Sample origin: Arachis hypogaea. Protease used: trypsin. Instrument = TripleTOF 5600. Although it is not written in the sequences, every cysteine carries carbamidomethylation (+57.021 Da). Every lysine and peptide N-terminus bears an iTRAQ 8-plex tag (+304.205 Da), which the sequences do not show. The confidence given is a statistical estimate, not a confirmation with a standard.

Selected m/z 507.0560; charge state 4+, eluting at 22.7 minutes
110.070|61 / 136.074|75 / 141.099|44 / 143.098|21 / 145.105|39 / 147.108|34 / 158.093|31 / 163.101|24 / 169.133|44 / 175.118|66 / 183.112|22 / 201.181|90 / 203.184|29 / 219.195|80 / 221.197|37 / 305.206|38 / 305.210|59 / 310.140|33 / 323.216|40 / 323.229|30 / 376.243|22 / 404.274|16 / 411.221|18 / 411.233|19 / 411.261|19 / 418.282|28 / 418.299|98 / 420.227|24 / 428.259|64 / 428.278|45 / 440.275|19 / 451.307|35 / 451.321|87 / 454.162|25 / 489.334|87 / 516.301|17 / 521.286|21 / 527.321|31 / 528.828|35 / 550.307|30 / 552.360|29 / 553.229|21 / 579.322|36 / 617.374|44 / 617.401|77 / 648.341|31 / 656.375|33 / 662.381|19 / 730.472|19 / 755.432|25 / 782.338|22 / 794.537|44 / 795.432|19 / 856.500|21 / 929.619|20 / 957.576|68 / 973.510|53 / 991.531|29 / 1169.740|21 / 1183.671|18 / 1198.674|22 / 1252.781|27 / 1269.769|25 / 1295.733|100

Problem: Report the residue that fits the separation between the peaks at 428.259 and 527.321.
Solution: A gap of 99.062 fits valine (V), residue mass 99.068.

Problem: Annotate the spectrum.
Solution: 136.074 [immonium Y]; 158.093 [y1-NH3]; 175.118 [y1]; 305.210 [cleaved tag]; 411.233 [y4-NH3]; 420.227 [y8-NH3++]; 428.259 [y4]; 527.321 [y5]; 528.828 [b4++]; 656.375 [y6]; 755.432 [y7]; 794.537 [b2]; 856.500 [y8]; 929.619 [a3]; 957.576 [b3]; 1169.740 [b5]; 1252.781 [b6-H2O]

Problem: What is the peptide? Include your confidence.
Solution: GKYVITVEVPGVR [probable, 90%]